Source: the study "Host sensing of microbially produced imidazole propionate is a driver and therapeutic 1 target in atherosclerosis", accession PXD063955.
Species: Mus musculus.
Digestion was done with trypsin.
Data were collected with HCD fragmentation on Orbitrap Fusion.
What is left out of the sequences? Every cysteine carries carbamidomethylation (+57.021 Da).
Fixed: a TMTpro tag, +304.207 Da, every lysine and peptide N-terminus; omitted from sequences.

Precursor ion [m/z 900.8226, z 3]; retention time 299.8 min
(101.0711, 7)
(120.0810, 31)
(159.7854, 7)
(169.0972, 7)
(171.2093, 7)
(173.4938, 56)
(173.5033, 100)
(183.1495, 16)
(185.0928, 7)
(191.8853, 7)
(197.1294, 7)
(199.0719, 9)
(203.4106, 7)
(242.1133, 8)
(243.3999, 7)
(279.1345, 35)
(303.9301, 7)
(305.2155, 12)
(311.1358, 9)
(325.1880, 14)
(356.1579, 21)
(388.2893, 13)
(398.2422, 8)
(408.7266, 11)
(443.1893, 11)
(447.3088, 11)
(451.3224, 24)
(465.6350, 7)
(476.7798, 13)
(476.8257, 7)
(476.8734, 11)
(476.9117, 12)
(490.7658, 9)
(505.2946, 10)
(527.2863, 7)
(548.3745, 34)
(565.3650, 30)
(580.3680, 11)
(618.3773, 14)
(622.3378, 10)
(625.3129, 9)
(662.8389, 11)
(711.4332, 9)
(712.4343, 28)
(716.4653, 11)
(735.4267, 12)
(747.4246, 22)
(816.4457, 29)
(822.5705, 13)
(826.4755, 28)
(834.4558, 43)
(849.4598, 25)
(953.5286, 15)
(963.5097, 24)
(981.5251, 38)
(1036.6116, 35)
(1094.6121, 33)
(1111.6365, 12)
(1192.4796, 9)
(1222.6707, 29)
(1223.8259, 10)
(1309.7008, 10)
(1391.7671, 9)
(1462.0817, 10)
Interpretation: AELESFLQSPSGNPLNFNK
Posterior probability: 99%
PTMs: only the fixed ones
Elemental formula: C109[13C]14H192N26[15N]4O37
Calculated monoisotopic mass: 2699.4416 Da
Explained intensity: 46%
Cleavages seen: 13 of 18
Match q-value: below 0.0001
Measured neutral mass: 2699.446 Da
Matched peaks: 834.4558 b5 | 981.5251 b6 | 1036.6116 y6 | 1094.6121 b7 | 120.0810 imm(F) | 565.3650 y2 | 1222.6707 b8 | 816.4457 b5-H2O | 712.4343 y3 | 826.4755 y4 | 451.3224 y1 | 963.5097 b6-H2O | 747.4246 b4 | 356.1579 internal PSGN | 953.5286 a6 | 325.1880 internal NPL | 618.3773 b3 | 305.2155 intact tag | 505.2946 b2 | 1309.7008 b9 | 1391.7671 y10 | 242.1133 internal PSG | 101.0711 imm(Q)